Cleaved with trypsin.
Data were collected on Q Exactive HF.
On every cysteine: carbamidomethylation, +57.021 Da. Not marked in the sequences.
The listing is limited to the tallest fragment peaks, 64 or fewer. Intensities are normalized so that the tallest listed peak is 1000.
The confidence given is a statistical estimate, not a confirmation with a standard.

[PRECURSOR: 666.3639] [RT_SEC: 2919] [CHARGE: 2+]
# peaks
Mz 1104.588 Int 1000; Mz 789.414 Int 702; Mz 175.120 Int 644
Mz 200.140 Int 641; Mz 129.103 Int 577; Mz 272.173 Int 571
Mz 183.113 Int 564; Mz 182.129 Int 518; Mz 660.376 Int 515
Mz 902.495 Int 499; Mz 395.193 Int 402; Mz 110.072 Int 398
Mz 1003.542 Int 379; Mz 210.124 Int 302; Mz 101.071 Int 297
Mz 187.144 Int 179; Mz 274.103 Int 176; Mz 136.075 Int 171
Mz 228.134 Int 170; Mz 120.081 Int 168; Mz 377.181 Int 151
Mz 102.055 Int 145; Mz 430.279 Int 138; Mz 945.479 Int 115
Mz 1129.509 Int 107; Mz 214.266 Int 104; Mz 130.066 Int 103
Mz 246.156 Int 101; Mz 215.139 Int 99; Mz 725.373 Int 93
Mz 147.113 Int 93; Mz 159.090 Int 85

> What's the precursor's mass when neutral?
Multiplying (m/z − 1.00728) by 2 gives a neutral mass of 1330.713 Da.

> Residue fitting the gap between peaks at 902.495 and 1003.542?
Subtraction gives 101.047, which matches the residue mass of threonine (T) (101.048).

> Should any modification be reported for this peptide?
None to report.

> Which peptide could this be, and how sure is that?
QVTTLETELAAR, very high, 99%

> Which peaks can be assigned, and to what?
1104.588 is y10+; 789.414 is y7+; 175.120 is y1+; 200.140 is a2+; 660.376 is y6+; 902.495 is y8+; 1003.542 is y9+; 210.124 is b2-H2O+; 101.071 is a1+; 187.144 is TL-CO internal; 228.134 is b2+; 102.055 is E immonium; 430.279 is y4+; 246.156 is y2+; 215.139 is TL internal

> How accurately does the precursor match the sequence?
The deviation from the calculated m/z of 666.3619 is +3.0 ppm.

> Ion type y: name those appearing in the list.
y1, y2, y4, y6, y7, y8, y9 and y10.